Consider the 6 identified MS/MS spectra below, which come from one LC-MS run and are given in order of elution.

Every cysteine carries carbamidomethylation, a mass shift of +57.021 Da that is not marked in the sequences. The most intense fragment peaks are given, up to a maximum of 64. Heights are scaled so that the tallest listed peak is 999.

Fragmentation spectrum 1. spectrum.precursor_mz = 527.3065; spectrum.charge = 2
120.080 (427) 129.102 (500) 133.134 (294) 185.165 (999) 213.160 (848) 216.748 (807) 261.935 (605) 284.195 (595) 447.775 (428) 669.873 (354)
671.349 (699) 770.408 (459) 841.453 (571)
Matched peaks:
m/z 671.349: y7
m/z 770.408: y8
m/z 841.453: y9
m/z 213.160: b2
m/z 284.195: b3
m/z 185.165: a2
Peptide matches:
* VLAVGPGAVDR (confidence 90%)
Formula: C46H80N14O14 | Backbone bonds with an ion: 3 of 10 | Neutral mass: 1052.598 Da

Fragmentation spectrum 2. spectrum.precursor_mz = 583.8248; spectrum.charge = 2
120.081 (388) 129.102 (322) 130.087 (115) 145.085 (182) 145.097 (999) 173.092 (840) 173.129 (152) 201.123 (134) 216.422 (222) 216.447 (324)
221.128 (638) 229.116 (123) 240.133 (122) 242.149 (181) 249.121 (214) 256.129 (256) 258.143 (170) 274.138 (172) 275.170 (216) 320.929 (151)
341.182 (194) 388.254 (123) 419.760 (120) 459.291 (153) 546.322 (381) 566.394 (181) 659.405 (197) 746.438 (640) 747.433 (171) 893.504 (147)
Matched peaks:
m/z 275.170: y2
m/z 388.254: y3
m/z 459.291: y4
m/z 546.322: y5
m/z 659.405: y6
m/z 746.438: y7
m/z 893.504: y8
m/z 173.092: b2
m/z 274.138: b3
m/z 129.102: y1-H2O
m/z 130.087: y1-NH3
m/z 258.143: y2-NH3
m/z 256.129: b3-H2O
m/z 145.097: a2
m/z 173.129: internal-SI-CO
m/z 201.123: internal-SI
m/z 221.128: internal-TF-CO
m/z 242.149: internal-LQ
m/z 249.121: internal-TF
m/z 120.081: F immonium
Peptide matches:
* TATFSISALQK (confidence 99%)
Formula: C52H87N13O17 | Backbone bonds with an ion: 8 of 10 | Neutral mass: 1165.635 Da

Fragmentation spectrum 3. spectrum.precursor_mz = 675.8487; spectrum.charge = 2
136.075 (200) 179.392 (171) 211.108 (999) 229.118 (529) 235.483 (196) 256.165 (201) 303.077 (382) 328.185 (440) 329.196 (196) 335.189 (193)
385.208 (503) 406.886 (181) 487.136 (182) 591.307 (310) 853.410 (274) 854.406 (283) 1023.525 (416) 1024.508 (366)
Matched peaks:
m/z 335.189: y3
m/z 591.307: y6
m/z 853.410: y8
m/z 1023.525: y10
m/z 229.118: b2
m/z 328.185: b3
m/z 385.208: b4
m/z 211.108: b2-H2O
m/z 256.165: internal-VVG
m/z 854.406: y8+i
Peptide matches:
* (+42.01)-SVVGIDFGAQSTK (confidence 99%)
Formula: C59H95N15O21 | Backbone bonds with an ion: 6 of 12 | Neutral mass: 1349.683 Da

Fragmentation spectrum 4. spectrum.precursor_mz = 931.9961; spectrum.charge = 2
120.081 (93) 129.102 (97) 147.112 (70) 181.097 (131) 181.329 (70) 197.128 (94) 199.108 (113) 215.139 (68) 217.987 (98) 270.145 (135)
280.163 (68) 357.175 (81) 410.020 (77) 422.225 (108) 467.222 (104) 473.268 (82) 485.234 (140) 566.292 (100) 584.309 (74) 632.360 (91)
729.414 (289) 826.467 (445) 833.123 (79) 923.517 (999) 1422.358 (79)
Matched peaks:
m/z 147.112: y1
m/z 422.225: y4
m/z 632.360: y6
m/z 729.414: y7
m/z 826.467: y8
m/z 923.517: y9
m/z 197.128: b2
m/z 584.309: b6
m/z 129.102: y1-H2O
m/z 280.163: b3-H2O
m/z 566.292: b6-H2O
m/z 181.097: internal-PT-H2O
m/z 199.108: internal-PT
m/z 270.145: internal-PTA
m/z 357.175: internal-IEN
m/z 485.234: internal-QIEN
Peptide matches:
* VPTASQIENPPPPLSSTK (confidence 90%)
Formula: C82H135N21O28 | Backbone bonds with an ion: 8 of 17 | Neutral mass: 1861.978 Da

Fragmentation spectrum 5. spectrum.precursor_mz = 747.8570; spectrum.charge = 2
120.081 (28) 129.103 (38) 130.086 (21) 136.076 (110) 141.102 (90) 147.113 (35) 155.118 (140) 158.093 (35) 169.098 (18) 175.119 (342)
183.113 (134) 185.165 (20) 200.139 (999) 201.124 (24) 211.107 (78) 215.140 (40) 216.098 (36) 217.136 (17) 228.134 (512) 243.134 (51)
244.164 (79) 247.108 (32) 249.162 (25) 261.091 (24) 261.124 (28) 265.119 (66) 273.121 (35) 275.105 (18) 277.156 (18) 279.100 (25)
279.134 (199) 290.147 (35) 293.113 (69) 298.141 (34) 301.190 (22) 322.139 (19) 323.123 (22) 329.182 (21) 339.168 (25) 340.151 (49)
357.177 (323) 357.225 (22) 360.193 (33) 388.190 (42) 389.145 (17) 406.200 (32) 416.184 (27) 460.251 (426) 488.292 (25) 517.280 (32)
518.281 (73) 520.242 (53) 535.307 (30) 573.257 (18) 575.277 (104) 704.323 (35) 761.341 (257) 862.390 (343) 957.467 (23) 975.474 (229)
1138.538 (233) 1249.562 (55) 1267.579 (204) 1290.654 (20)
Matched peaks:
m/z 175.119: y1
m/z 290.147: y2
m/z 460.251: y4
m/z 575.277: y5
m/z 704.323: y6
m/z 761.341: y7
m/z 862.390: y8
m/z 975.474: y9
m/z 1138.538: y10
m/z 1267.579: y11
m/z 228.134: b2
m/z 357.177: b3
m/z 520.242: b4
m/z 158.093: y1-NH3
m/z 273.121: y2-NH3
m/z 957.467: y9-H2O
m/z 1249.562: y11-H2O
m/z 211.107: b2-NH3
m/z 339.168: b3-H2O
m/z 340.151: b3-NH3
m/z 200.139: a2
m/z 329.182: a3
m/z 215.140: internal-LT
m/z 243.134: internal-IE
m/z 249.162: internal-YL-CO
m/z 265.119: internal-EY-CO
m/z 275.105: internal-EY-H2O
m/z 277.156: internal-YL
m/z 293.113: internal-EY
m/z 388.190: internal-IEY-H2O
m/z 406.200: internal-IEY
m/z 136.076: Y immonium
Peptide matches:
* NIEYLTGEDGIDR (confidence 99%)
Formula: C63H99N17O25 | Backbone bonds with an ion: 10 of 12 | Neutral mass: 1493.699 Da

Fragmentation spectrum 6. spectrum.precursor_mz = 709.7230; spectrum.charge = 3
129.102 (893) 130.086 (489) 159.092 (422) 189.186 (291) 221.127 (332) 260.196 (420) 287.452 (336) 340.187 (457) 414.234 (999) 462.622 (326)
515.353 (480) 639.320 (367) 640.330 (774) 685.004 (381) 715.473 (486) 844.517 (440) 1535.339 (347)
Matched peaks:
m/z 260.196: y2
m/z 515.353: y5
m/z 715.473: y7
m/z 844.517: y8
m/z 414.234: b4
m/z 640.330: b6
m/z 129.102: y1-H2O
m/z 130.086: y1-NH3
m/z 340.187: internal-IPE
Peptide matches:
* DGKIPEISTAGDVETVAAILK (confidence 90%)
Formula: C93H159N23O33 | Backbone bonds with an ion: 6 of 20 | Neutral mass: 2126.147 Da

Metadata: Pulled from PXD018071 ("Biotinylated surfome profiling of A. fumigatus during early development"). Sampled organism(s): Aspergillus fumigatus CEA10. Digestion protease: trypsin. Data acquired on Q Exactive HF.